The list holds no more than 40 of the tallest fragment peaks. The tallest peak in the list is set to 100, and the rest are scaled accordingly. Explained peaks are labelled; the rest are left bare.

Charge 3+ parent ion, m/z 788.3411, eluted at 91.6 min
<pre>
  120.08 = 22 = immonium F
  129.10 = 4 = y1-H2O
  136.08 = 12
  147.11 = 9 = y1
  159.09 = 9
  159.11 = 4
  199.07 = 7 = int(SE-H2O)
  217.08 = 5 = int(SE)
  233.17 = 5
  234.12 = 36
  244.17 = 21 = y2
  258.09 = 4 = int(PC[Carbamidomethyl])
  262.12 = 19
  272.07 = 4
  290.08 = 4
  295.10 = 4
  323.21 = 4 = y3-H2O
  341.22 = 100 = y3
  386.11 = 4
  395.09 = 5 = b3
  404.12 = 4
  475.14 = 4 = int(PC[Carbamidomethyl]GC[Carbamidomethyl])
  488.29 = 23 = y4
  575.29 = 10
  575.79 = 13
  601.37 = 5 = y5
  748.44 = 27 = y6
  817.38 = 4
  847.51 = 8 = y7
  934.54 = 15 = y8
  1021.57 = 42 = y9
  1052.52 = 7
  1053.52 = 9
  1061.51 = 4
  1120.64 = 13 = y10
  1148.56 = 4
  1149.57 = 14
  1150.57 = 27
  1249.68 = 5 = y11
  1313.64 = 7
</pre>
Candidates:
1. EC[Trioxidation]NPC[Carbamidomethyl]GC[Carbamidomethyl]TGSEVSSVFIFPPK (high)
Molecular formula: C99H151N25O36S3 | Monoisotopic mass: 2361.9916 Da | Precursor error: +4.2 ppm | Bonds covered: 12 of 20 | Measured neutral mass: 2362.001 Da

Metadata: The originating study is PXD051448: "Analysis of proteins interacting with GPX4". This one is from Homo sapiens. Recorded for this sample: strain: A375; material: cell lysate; genotype: empty vector; extract: anti-Flag immunoprecipitation. The digesting enzyme was trypsin. Acquisition: HCD on LTQ Orbitrap.